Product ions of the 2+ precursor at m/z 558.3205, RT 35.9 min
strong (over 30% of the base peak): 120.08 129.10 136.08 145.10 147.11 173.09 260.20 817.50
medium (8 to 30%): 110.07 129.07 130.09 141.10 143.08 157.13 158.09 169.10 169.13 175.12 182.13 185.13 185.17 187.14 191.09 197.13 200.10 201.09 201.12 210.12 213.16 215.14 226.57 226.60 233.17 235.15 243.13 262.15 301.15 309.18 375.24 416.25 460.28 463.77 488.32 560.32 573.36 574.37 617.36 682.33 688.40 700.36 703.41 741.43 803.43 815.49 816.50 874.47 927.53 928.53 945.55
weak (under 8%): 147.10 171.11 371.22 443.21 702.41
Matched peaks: 147.11 -> y1 +K, 260.20 -> y2 +I, 460.28 -> y4 +AE, 573.36 -> y5 +L, 702.41 -> y6 +Q[+0.9840], 815.49 -> y7 +L, 173.09 -> b2 +TA, 301.15 -> b3 +Q, 129.10 -> y1-18, 130.09 -> y1-17, 371.22 -> y3-18, 145.10 -> a2, 443.21 -> int(Q[+0.9840]LAE)
Suggested sequence: TAQLQ[+0.9840]LAEIK
Confidence: 0.99
Mods: deamidation on Q5; Matched intensity: 32%; Cleavages seen: 7 of 9; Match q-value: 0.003; Stretches of unproven order: T1-A2, A7-E8

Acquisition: Source organism: Arabidopsis thaliana. Conditions of this sample: strain: Col-0; genotype: wild type; treatment: 15N metabolic labelling. Protein digestion was performed with trypsin. These are HCD spectra acquired on Orbitrap Exploris 240.